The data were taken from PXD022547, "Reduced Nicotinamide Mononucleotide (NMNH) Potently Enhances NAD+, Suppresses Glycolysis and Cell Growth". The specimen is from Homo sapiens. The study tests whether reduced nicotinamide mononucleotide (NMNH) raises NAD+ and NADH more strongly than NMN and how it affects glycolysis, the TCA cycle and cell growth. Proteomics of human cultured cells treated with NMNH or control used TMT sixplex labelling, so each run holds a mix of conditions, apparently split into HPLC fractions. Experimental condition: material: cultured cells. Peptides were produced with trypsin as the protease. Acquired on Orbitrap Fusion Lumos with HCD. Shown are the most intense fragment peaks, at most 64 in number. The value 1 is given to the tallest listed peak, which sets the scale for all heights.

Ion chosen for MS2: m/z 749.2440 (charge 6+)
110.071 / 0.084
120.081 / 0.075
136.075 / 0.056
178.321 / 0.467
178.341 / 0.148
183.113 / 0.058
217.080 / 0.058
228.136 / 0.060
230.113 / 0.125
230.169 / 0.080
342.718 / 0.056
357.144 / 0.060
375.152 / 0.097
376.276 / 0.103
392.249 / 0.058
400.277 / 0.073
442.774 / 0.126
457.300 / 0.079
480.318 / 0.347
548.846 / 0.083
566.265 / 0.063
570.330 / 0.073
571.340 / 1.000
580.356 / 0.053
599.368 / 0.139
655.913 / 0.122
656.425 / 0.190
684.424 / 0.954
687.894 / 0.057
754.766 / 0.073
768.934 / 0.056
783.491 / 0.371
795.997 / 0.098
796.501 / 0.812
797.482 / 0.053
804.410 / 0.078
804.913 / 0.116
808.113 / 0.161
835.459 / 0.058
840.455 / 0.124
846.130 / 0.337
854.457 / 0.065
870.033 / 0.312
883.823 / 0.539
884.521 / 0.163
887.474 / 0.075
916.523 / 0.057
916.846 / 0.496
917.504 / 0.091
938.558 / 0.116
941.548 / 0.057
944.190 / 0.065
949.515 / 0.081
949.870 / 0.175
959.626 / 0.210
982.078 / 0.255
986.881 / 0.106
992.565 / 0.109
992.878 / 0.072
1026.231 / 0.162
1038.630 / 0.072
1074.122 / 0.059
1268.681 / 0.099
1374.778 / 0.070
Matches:
#1 [TMT6plex]-AVGNIVTGTDEQTQVVLNC[Carbamidomethyl]DALSHFPALLTHPK[TMT6plex]EK[TMT6plex] [99%]
Monoisotopic mass: 4489.4248 Da | Matched intensity: 75% | Bonds covered: 23 of 34 | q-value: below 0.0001 | Protein: Importin subunit alpha-3 (KPNA4, O00629) | Residues: 307-341 | Species: Homo sapiens | Measured neutral mass: 4489.420 Da | Residues whose order the peaks leave open: A1-V2, T7-Q12, D20-A21, P26-L28, P32-E34
Ion assignments:
110.071 / 0.084 (imm. H)
120.081 / 0.075 (imm. F)
136.075 / 0.056 (?)
178.321 / 0.467 (?)
178.341 / 0.148 (?)
183.113 / 0.058 (?)
217.080 / 0.058 (TD internal)
228.136 / 0.060 (NI internal)
230.113 / 0.125 (QT internal)
230.169 / 0.080 (cleaved tag)
342.718 / 0.056 (?)
357.144 / 0.060 (?)
375.152 / 0.097 (TGTD internal)
376.276 / 0.103 (y(1))
392.249 / 0.058 (?)
400.277 / 0.073 (b(2))
442.774 / 0.126 (?)
457.300 / 0.079 (b(3))
480.318 / 0.347 (y(4)²⁺)
548.846 / 0.083 (y(5)²⁺)
566.265 / 0.063 (?)
570.330 / 0.073 (?)
571.340 / 1.000 (b(4))
580.356 / 0.053 (y(11)³⁺)
599.368 / 0.139 (y(6)²⁺)
655.913 / 0.122 (y(7)²⁺)
656.425 / 0.190 (a(5))
684.424 / 0.954 (b(5))
687.894 / 0.057 (?)
754.766 / 0.073 (y(16)³⁺)
768.934 / 0.056 (?)
783.491 / 0.371 (b(6))
795.997 / 0.098 (?)
796.501 / 0.812 (y(10)²⁺)
797.482 / 0.053 (?)
804.410 / 0.078 (?)
804.913 / 0.116 (?)
808.113 / 0.161 (y(17)³⁺)
835.459 / 0.058 (?)
840.455 / 0.124 (?)
846.130 / 0.337 (y(18)³⁺)
854.457 / 0.065 (?)
870.033 / 0.312 (y(11)²⁺)
883.823 / 0.539 (y(19)³⁺)
884.521 / 0.163 (?)
887.474 / 0.075 (?)
916.523 / 0.057 (?)
916.846 / 0.496 (y(20)³⁺)
917.504 / 0.091 (?)
938.558 / 0.116 (y(12)²⁺)
941.548 / 0.057 (?)
944.190 / 0.065 (?)
949.515 / 0.081 (?)
949.870 / 0.175 (y(21)³⁺)
959.626 / 0.210 (y(4))
982.078 / 0.255 (y(13)²⁺)
986.881 / 0.106 (?)
992.565 / 0.109 (y(22)³⁺)
992.878 / 0.072 (?)
1026.231 / 0.162 (y(23)³⁺)
1038.630 / 0.072 (y(14)²⁺)
1074.122 / 0.059 (?)
1268.681 / 0.099 (y(18)²⁺)
1374.778 / 0.070 (y(20)²⁺)